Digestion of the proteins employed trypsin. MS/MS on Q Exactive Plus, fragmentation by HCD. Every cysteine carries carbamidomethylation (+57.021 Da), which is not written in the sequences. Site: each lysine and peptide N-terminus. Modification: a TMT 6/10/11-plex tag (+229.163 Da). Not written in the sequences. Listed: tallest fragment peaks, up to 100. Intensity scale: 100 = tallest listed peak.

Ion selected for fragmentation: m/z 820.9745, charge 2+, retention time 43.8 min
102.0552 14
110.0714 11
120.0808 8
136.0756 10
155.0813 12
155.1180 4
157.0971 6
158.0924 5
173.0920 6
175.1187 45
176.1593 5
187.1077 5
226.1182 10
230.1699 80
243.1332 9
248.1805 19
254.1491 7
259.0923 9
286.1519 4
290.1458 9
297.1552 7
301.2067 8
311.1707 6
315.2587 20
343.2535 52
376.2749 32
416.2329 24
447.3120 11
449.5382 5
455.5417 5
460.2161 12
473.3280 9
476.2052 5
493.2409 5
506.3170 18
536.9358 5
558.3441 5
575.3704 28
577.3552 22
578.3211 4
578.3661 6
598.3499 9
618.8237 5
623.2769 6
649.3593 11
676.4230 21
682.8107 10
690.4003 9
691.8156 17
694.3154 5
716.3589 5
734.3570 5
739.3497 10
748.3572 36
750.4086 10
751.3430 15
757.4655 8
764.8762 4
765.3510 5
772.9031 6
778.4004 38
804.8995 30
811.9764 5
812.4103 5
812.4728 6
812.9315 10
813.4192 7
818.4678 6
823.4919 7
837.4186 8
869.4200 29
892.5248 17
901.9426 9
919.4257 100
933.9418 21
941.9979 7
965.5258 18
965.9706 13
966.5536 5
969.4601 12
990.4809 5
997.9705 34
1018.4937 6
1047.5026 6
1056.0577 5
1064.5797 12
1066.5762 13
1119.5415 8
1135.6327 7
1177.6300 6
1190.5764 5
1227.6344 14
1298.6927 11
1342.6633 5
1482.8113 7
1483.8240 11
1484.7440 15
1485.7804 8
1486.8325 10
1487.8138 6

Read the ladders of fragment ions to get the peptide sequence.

Taking the precursor at m/z 820.9745 with its charge of 2+, we get a neutral mass of 1639.934 Da.

The y series goes from the C-terminus, and its starting value is water plus a proton (19.018):
y1 376.2749: +357.2571 = K(+229.16)
y2 447.3120: +71.0371 = A
y3 575.3704: +128.0584 = Q
y4 690.4003: +115.0299 = D
y6 965.5258: +275.1255 = perhaps F + Q (order unknown)
y8 1135.6327: +170.1069 = perhaps A + V, or G + L/I (order unknown)
y9 1298.6927: +163.0600 = Y
MH+ - last y ion: 342.25 = L/I with the terminal +229.16

The b ladder begins at 1.007 (a proton) and is read from the N-terminus:
b1 343.2535: +342.2462 = L/I with the terminal +229.16
b2 506.3170: +163.0635 = Y
b3 577.3552: +71.0382 = A
b4 676.4230: +99.0678 = V
b5 823.4919: +147.0689 = F
b7 1066.5762: +243.0843 = perhaps D + Q, or E + N, or G + W (order unknown)
Last b ion to MH+ minus water: 556.35 = residues not identified by this step

Given the precursor mass, the b ion at 823.4919 and the y ion at 690.4003 break bonds that are 128.06 apart: Q

The matching sequence is LYAVFQDQAK, which has a calculated mass of 1639.934 Da. Caveat: nothing in these steps tells L from I.

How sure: near certain, 99%
Labelled peaks:
whole tag	230.1699
b(1)	343.2535
y(1)	376.2749
y(3)	575.3704
b(3)	577.3552
b(4)	676.4230
a(1)	315.2587
y(6)	965.5258
b(2)	506.3170
b(7)	1066.5762
y(2)	447.3120
y(9)	1298.6927
immonium Y	136.0756
y(4)	690.4003
immonium F	120.0808
y(8)	1135.6327
b(5)	823.4919
y(3)-NH3	558.3441
Likely interfering peptide: RPDSTTM(ox)CTSLLEEAGVATVPGAAFGEDR, charge 4, m/z 821.65; its peaks: y(1) 175.1187, y(2) 290.1458, b(3) 598.3499, y(5) 623.2769, y(6) 694.3154, y(7) 765.3510, y(9) 919.4257, y(10) 1018.4937, y(11) 1119.5415, y(12) 1190.5764